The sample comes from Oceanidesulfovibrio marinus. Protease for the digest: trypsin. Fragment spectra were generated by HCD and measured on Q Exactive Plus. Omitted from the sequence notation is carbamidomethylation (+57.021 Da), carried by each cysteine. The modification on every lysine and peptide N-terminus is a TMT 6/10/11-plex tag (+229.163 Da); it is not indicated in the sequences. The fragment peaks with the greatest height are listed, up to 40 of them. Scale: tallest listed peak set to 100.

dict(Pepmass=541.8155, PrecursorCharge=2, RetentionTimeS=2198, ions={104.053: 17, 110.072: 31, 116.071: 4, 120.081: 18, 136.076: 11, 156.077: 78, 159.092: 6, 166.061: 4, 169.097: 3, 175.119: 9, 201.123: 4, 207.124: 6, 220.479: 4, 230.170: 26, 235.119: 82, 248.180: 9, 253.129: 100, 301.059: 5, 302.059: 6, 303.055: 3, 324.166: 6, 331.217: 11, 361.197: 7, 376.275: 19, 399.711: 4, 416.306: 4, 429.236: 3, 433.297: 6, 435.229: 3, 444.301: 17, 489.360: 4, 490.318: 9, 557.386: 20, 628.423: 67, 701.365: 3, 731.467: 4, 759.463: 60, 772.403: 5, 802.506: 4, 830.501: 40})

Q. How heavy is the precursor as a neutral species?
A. The expression (m/z − 1.00728) × 2 evaluates to 1081.616 Da.

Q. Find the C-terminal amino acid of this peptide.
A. Residue: histidine (H).

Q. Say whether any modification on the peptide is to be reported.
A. Negative.

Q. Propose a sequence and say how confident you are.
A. TILAMAPH
Est. probability: 99%

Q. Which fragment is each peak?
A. 104.053 -> M immonium; 110.072 -> H immonium; 156.077 -> y1; 169.097 -> internal-AP; 230.170 -> cleaved tag; 235.119 -> y2-H2O; 253.129 -> y2; 324.166 -> y3; 331.217 -> b1; 416.306 -> a2; 444.301 -> b2; 557.386 -> b3; 628.423 -> b4; 731.467 -> a5; 759.463 -> b5; 802.506 -> a6; 830.501 -> b6

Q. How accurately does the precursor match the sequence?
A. Taking 541.8151 as the calculated m/z, the error equals +0.7 ppm.

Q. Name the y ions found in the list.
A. y1, y2 and y3.

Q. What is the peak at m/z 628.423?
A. m/z 628.423 is due to b4, that is, the first 4 residues (TILA), charge 1+.

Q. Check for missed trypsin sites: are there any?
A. None.